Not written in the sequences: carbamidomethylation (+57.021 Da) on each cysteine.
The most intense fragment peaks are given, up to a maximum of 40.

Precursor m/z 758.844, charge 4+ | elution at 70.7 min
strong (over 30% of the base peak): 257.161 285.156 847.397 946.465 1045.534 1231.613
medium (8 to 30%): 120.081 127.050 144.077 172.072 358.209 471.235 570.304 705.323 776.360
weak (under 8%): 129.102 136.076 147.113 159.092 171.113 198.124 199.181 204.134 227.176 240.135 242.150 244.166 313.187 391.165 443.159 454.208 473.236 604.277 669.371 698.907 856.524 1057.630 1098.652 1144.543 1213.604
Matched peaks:
ion	m/z
imm(F)	120.081
y1-H2O	129.102
imm(Y)	136.076
y1	147.113
y2	204.134
Call: MEDSAGSQFFVMVNDAPHLDGQYAAFGK (0.60); or another sequence or form (0.40)

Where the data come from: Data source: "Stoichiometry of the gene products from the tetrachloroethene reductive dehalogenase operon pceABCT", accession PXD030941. The biological material was derived from Dehalobacter restrictus. Digestion enzyme: trypsin. For these measurements the instrument was Orbitrap Exploris 480 and fragmentation was done by HCD.